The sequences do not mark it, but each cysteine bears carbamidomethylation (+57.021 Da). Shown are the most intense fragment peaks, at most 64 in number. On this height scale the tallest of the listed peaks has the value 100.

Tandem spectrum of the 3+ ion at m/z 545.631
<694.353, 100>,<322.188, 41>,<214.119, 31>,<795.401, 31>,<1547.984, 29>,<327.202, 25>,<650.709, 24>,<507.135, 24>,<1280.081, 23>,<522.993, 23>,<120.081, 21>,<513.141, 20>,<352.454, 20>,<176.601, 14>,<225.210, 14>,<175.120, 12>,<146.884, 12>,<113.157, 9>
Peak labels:
175.120: y1
322.188: y2
694.353: y6
795.401: y7
214.119: b2
327.202: b3
120.081: imm. F
Candidate: VNIVTLAETGSLDFR
Conf.: very likely, 90%
Modifications: none
Elemental formula: C72H119N19O24
Bond coverage: 6 of 14
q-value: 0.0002
Precursor neutral mass: 1633.871 Da

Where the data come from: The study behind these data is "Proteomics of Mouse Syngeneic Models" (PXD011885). Species sampled: Mus musculus. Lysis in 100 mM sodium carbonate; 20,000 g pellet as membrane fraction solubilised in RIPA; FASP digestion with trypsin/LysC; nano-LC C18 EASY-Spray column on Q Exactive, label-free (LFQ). Experimental condition: strain: RENCA; tumor type: renal cancer; extract: membrane-enriched fraction. For digestion, trypsin was used. Acquisition details: instrument Q Exactive, fragmentation HCD.